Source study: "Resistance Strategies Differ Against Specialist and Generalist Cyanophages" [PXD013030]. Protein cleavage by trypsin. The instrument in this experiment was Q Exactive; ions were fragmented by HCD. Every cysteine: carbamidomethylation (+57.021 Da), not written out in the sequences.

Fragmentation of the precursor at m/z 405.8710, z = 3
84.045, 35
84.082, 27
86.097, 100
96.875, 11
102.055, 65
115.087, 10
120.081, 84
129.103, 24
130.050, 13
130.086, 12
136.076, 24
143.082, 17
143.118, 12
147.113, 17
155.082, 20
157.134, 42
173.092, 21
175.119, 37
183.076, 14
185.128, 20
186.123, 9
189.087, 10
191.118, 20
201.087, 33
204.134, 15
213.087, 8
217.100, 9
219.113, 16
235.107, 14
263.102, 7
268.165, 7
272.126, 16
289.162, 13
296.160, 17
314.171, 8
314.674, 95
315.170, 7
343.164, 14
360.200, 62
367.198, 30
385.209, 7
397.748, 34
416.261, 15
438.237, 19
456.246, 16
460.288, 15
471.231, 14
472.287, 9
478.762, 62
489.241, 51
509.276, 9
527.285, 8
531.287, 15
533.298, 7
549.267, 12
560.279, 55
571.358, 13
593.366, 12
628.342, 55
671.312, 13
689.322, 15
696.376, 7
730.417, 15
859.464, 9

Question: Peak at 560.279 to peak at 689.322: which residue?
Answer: With a residue mass of 129.043, glutamate (E) matches the gap of 129.043.

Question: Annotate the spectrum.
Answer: y1 (175.119); y2 (289.162); y3 (360.200); y4 (489.241); y5 (560.279); y6 (689.322); b2 (201.087); b3 (314.171); b4 (385.209); b5 (456.246); b6 (527.285); y4-H2O (471.231); y6-H2O (671.312); b2-H2O (183.076); b3-H2O (296.160); b4-H2O (367.198); b5-H2O (438.237); b6-H2O (509.276); a1 (102.055); a2 (173.092); internal AA-CO (115.087); internal AA (143.082); internal AL-CO (157.134); internal AL (185.128); internal AAE (272.126); internal AAAE (343.164); imm. E-H2O (84.045); imm. L/I (86.097)

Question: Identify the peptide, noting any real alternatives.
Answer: EALAAAEAEANR
How sure: 99%
Close rivals: n/a

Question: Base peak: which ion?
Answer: m/z 86.097: imm. L/I, the immonium ion of leucine or isoleucine.

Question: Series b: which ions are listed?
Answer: b2, b3, b4, b5 and b6.